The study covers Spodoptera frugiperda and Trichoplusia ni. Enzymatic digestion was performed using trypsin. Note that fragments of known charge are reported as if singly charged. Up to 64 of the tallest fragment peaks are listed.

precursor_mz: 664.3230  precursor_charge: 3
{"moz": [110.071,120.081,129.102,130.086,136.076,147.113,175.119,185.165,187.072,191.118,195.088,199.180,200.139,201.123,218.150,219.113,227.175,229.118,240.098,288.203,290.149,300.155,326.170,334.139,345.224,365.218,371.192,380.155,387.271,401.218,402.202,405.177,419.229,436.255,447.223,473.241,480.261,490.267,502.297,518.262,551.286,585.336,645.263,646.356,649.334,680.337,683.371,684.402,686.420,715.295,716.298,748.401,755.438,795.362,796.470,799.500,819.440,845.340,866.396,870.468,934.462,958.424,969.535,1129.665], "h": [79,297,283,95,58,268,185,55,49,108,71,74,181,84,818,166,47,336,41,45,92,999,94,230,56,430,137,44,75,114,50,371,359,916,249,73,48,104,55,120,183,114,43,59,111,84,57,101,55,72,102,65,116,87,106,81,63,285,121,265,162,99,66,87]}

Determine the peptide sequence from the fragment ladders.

Precursor neutral mass is 1989.947 Da (m/z 664.3230, charge state 3+).

The y ions, taken from the C-terminus, build up from water plus a proton (19.018):
y1 175.119: +156.101 = R
y2 288.203: +113.084 = L/I
y3 387.271: +99.068 = V
y4 502.297: +115.026 = D
y5 649.334: +147.037 = M(+15.99)
y6 748.401: +99.067 = V
y7 819.440: +71.039 = A
y8 934.462: +115.022 = D
Gap from the last y ion to MH+: 1056.49 = a stretch of undetermined residues

b series (read from the N-terminus; start 1.007, a proton):
b2 195.088: +194.081 = a gap that fits G + H (order open)
b? 645.263: +450.175 = a stretch of undetermined residues
b? 716.298: +71.035 = A
b? 845.340: +129.042 = E
b? 958.424: +113.084 = L/I

Between the cleavages of b 958.424 and y 934.462, by the precursor mass: 99.08 = V

So far the sequence reads <194.081><450.175>AELVDAVM(ox)DVLR, with masses in place of the unread parts. Any L could be I.

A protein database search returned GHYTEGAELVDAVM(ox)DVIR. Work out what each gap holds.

- GH: calculated 194.080, observed 194.081
- YTEG: calculated 450.175, observed 450.175
The whole peptide comes to 1989.947 Da, against 1989.947 measured.

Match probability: 99%
Peak assignments:
845.34,b8
870.47,y8-CH4SO
175.12,y1
934.46,y8
755.44,y7-CH4SO
585.34,y5-CH4SO
401.22,y7-H2O++
649.33,y5
716.30,b7
684.40,y6-CH4SO
958.42,b9
110.07,imm(H)
387.27,y3
195.09,b2
969.54,y9-CH4SO
748.40,y6
819.44,y7
136.08,imm(Y)
502.30,y4
288.20,y2
645.26,b6